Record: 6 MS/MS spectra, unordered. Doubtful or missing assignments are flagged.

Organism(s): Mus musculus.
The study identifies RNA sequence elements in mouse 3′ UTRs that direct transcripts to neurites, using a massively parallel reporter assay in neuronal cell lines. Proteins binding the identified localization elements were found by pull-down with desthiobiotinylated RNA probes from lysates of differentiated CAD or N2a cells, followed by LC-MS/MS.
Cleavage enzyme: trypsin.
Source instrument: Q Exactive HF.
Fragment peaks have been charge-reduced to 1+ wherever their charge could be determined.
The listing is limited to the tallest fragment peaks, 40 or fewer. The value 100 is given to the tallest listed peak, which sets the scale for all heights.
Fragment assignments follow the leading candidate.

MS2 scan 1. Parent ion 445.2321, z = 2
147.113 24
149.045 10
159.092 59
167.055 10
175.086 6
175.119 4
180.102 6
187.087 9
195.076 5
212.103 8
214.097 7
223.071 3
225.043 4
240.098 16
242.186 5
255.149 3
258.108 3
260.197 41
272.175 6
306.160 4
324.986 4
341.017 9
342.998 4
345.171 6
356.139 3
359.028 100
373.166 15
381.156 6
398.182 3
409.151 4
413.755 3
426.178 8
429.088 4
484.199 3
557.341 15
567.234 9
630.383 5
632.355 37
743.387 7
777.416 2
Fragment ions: no ion series assigned
Rank 1: unknown

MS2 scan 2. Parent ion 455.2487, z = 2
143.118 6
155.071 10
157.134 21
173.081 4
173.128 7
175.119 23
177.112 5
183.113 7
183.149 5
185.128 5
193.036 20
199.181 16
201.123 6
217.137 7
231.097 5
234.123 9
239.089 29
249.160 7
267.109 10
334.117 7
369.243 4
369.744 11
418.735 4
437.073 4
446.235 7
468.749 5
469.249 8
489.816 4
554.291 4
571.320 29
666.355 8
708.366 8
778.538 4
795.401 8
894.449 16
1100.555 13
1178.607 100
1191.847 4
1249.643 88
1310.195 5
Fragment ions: no ion series assigned
Rank 1: not identified

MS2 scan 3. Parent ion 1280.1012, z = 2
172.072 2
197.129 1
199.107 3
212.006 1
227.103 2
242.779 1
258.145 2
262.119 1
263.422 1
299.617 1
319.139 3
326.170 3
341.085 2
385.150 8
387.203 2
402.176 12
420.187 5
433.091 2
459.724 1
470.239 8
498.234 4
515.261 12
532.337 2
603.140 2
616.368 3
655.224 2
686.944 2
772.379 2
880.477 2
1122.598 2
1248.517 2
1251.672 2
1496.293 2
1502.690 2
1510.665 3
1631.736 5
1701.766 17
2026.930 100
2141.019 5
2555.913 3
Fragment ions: no ion series assigned
Rank 1: unassigned

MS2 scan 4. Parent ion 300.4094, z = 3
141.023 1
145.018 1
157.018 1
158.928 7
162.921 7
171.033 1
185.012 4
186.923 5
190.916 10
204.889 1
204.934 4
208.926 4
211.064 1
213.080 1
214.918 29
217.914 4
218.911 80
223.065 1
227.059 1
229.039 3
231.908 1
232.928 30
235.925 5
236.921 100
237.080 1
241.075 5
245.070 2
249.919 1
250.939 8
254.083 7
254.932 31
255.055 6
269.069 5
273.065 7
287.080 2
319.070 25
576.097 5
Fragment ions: no ion series assigned
Rank 1: none found

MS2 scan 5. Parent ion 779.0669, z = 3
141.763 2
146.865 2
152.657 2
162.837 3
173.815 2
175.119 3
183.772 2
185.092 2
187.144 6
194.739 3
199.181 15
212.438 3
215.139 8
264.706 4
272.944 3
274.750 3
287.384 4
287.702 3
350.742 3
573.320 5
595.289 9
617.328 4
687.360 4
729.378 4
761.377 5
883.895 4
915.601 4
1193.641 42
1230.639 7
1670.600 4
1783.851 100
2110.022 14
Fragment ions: no ion series assigned
Rank 1: not identified

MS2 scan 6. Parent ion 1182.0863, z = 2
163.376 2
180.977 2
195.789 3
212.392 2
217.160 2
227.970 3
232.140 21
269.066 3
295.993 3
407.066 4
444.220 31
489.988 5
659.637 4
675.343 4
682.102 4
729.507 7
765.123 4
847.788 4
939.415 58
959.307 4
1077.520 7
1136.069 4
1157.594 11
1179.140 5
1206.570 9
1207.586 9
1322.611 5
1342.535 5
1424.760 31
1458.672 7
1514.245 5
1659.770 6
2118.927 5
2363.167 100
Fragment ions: {"2363.167": "prec", "939.415": "y9", "1424.760": "b13", "444.220": "y4", "232.140": "y2", "1157.594": "b10", "1206.570": "y12", "1458.672": "y14"}
Rank 1: IPAYFITVHDPAVPPGEDPDGR
Estimated confidence: tentative